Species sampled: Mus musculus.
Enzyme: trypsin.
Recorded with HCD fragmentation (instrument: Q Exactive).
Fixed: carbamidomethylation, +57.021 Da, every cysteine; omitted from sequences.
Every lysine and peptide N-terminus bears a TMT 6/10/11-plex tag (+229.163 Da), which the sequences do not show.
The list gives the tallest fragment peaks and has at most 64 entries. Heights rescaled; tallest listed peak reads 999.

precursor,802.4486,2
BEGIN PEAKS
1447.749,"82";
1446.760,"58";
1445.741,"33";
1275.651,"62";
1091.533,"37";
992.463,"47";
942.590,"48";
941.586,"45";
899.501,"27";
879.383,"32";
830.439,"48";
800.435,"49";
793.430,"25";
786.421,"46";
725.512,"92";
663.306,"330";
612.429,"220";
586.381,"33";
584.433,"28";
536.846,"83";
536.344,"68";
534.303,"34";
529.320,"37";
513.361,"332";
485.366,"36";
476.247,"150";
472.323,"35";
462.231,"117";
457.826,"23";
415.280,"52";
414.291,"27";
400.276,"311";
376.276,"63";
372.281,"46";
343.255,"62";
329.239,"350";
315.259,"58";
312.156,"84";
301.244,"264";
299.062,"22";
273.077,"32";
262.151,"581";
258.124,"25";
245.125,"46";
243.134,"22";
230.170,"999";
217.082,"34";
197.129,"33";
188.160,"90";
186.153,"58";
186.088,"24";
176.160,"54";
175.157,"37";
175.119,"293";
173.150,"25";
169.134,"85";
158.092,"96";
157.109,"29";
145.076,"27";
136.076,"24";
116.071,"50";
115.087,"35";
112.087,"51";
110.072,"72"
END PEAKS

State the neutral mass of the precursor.
It is 1602.883 Da, since (m/z − 1.00728) × 2 gives that value.

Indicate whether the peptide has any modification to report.
No, there is none to report.

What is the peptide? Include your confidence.
VALVITDGQTDSR
Probability correct: 99%
Close rivals: none found

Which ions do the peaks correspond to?
imm. R-NH3 112.087
y1-H2O 157.109
y1-NH3 158.092
y1 175.119
int(GQ) 186.088
int(TD) 217.082
cleaved tag 230.170
y2-NH3 245.125
y2 262.151
a1 301.244
b1 329.239
a2 372.281
b2 400.276
a3 485.366
b3 513.361
a4 584.433
b4 612.429
y6 663.306
b5 725.512
y8 879.383
b7 941.586
b7 13C 942.590
y9 992.463
y10 1091.533
y12 1275.651

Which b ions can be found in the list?
b1, b2, b3, b4, b5 and b7.

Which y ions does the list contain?
y1, y2, y6, y8, y9, y10 and y12.

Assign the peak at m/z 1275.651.
m/z 1275.651, ion y12, the last 12 residues (ALVITDGQTDSR), charge 1+.

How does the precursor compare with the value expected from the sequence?
Calculated m/z: 802.4463; error: +2.9 ppm.